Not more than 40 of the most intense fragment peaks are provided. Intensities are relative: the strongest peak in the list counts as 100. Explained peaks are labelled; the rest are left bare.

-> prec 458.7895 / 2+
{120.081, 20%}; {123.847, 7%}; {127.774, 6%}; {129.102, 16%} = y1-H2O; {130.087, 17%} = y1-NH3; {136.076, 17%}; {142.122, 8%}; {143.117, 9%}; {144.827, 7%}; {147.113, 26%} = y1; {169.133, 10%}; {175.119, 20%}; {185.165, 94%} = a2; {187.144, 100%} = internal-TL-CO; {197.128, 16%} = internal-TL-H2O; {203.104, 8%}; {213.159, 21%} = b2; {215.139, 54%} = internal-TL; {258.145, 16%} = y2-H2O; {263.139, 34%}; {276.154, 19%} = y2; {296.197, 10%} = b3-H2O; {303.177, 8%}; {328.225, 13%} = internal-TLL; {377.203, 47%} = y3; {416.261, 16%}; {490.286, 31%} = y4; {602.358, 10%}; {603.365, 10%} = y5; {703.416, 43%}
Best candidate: IVTLLTEK, almost certain, 99%
PTMs: none
Elemental formula: C42H77N9O13
Backbone bonds with an ion: 6 of 7
Protein: DUF4394 domain-containing protein (PROFUN_00346, A0A2P6NY77)
Position in protein: 147-154
Species: Planoprotostelium fungivorum
Measured neutral mass: 915.564 Da
Order not fixed by the main ion series: I1-V2

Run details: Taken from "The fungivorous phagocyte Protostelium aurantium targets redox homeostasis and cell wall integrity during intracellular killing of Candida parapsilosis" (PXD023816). The study covers Lodderomyces parapsilosis and Planoprotostelium fungivorum. Conditions of this sample: material: amoeba trophozoite cytoplasmic granules; medium: 2 mM phosphate buffer with Candida parapsilosis as food; extract: 2% acetic acid extract of membrane pellet, 10 kDa concentrated. Protease: trypsin. These spectra were measured on Q Exactive HF.